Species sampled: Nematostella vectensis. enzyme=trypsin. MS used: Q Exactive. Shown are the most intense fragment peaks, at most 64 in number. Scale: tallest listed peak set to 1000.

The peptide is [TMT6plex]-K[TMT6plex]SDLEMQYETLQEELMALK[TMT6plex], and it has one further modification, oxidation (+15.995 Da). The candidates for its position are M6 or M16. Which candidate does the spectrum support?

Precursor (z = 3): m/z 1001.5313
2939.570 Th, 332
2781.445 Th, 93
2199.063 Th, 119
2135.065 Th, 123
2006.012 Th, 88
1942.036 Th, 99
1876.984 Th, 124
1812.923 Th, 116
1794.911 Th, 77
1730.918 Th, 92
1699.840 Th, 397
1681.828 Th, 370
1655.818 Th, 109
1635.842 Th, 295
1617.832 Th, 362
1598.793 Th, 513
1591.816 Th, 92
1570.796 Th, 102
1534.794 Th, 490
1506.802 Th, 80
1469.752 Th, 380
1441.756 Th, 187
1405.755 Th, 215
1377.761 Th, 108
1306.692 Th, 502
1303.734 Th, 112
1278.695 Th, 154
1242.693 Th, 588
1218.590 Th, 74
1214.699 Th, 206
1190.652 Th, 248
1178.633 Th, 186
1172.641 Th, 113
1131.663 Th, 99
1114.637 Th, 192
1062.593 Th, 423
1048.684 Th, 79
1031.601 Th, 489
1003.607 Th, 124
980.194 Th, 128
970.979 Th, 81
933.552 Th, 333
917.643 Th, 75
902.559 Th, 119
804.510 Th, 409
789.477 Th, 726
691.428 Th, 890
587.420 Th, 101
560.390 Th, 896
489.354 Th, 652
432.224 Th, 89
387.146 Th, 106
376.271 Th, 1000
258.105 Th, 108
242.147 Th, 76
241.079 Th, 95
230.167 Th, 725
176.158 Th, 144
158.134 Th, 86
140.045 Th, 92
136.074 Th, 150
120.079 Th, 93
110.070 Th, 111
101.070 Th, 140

A modification at M6 accounts for y4 at 691.428, b7 at 1306.692 and b9 at 1598.793, whereas one at M16 does not. M6 is the site: [TMT6plex]-K[TMT6plex]SDLEM[Oxidation]QYETLQEELMALK[TMT6plex].

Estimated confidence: 99%
Labelled peaks: y1 376.271 | y3 560.390 | y4 691.428 | b3 789.477 | intact tag 230.167 | y2 489.354 | b7-CH4SO 1242.693 | b9 1598.793 | b7 1306.692 | b9-CH4SO 1534.794 | b5 1031.601 | y7 1062.593 | y5 804.510 | b10 1699.840 | b8 1469.752 | b10-H2O 1681.828 | y6 933.552 | b10-CH4SO 1635.842 | y8 1190.652 | b8-CH4SO 1405.755 | b6-CH4SO 1114.637 | a8 1441.756 | b6 1178.633 | a7 1278.695 | immonium Y 136.074 | immonium Q 101.070 | parent-CH4SO+++ 980.194 | b12-CH4SO 1876.984 | a5 1003.607 | b14-CH4SO 2135.065 | b4 902.559 | b14 2199.063 | b11 1812.923 | y8-H2O 1172.641 | y9 1303.734 | int. QE 258.105 | int. QEE 387.146 | a9 1570.796 | b1 587.420 | b13-CH4SO 2006.012 | b11-H2O 1794.911 | int. LQ 242.147